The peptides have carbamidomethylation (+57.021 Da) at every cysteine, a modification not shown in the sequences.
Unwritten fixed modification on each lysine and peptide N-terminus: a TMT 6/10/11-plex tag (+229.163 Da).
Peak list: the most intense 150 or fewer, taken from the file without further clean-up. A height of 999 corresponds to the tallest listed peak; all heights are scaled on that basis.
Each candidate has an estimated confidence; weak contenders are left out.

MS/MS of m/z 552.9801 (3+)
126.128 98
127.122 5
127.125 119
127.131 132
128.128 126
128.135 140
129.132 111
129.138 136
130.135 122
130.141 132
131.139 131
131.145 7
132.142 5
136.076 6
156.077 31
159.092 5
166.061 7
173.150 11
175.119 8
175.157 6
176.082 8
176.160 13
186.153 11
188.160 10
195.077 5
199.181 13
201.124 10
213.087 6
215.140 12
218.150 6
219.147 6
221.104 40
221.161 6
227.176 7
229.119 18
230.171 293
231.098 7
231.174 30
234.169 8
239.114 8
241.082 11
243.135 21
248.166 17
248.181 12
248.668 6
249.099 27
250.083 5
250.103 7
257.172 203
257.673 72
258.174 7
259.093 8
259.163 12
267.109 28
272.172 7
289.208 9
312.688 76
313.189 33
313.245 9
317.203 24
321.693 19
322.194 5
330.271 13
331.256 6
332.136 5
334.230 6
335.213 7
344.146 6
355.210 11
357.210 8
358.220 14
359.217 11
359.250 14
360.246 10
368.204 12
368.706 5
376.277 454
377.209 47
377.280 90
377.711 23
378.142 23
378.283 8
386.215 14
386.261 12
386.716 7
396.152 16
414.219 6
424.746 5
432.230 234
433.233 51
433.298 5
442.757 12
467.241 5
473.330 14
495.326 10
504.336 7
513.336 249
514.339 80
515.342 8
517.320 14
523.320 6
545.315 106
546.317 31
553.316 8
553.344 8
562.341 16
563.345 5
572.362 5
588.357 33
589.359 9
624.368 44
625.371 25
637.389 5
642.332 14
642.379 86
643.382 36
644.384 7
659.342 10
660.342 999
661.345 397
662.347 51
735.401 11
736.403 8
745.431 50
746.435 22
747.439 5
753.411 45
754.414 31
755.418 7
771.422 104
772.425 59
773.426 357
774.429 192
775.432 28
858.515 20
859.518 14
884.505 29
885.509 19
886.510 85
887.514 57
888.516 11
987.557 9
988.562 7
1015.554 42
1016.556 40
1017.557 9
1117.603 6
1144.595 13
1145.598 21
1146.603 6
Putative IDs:
1. SDIDLLEEHK: 0.99
Mods: only the fixed ones | Calculated mass: 1655.9136 Da | Intensity explained: 92% | Bonds covered: 9 of 9 | Precursor neutral mass: 1655.918 Da
Marked peaks: 126.128 is reporter; 127.122 is reporter; 127.125 is reporter; 127.131 is reporter; 128.128 is reporter; 128.135 is reporter; 129.132 is reporter; 129.138 is reporter; 130.135 is reporter; 130.141 is reporter; 131.139 is reporter; 131.145 is reporter; 132.142 is reporter 13C; 199.181 is internal LL-CO; 201.124 is internal DI-CO; 215.140 is internal LE-CO; 227.176 is internal LL; 229.119 is internal DI; 230.171 is intact tag; 231.098 is internal EE-CO; 231.174 is intact tag 13C; 239.114 is internal EH-CO; 241.082 is internal EE-H2O; 243.135 is internal LE; 249.099 is internal EH-H2O; 250.103 is internal EH-H2O 13C; 257.172 is y2++; 257.673 is y2++ 13C; 258.174 is y2++ 13C2; 259.093 is internal EE; 267.109 is internal EH; 289.208 is a1+; 312.688 is y3-H2O++; 313.189 is y3-H2O++ 13C; 317.203 is b1+; 321.693 is y3++; 322.194 is y3++ 13C; 344.146 is internal DID; 359.250 is y1-NH3+; 376.277 is y1+; 377.209 is y4-H2O++; 377.280 is y1+ 13C; 377.711 is y4-H2O++ 13C; 378.142 is internal EEH-H2O; 378.283 is y1+ 13C2; 386.215 is y4++; 386.716 is y4++ 13C; 396.152 is internal EEH; 414.219 is b2-H2O+; 432.230 is b2+; 433.233 is b2+ 13C; 442.757 is y5++; 495.326 is y2-H2O+; 513.336 is y2+; 514.339 is y2+ 13C; 515.342 is y2+ 13C2; 517.320 is a3+; 545.315 is b3+; 546.317 is b3+ 13C; 624.368 is y3-H2O+; 625.371 is y3-H2O+ 13C; 642.332 is b4-H2O+; 642.379 is y3+; 643.382 is y3+ 13C; 644.384 is y3+ 13C2; 660.342 is b4+; 661.345 is b4+ 13C; 662.347 is b4+ 13C2; 745.431 is a5+; 746.435 is a5+ 13C; 747.439 is a5+ 13C2; 753.411 is y4-H2O+; 754.414 is y4-H2O+ 13C; 755.418 is y4-H2O+ 13C2; 771.422 is y4+; 772.425 is y4+ 13C; 773.426 is b5+; 774.429 is b5+ 13C; 775.432 is b5+ 13C2; 858.515 is a6+; 859.518 is a6+ 13C; 884.505 is y5+; 885.509 is y5+ 13C; 886.510 is b6+; 887.514 is b6+ 13C; 888.516 is b6+ 13C2; 987.557 is a7+; 988.562 is a7+ 13C; 1015.554 is b7+; 1016.556 is b7+ 13C; 1017.557 is b7+ 13C2; 1144.595 is b8+

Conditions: Material from Mus musculus was analysed. Digestion protease: trypsin. Note that the instrument was Orbitrap Fusion Lumos.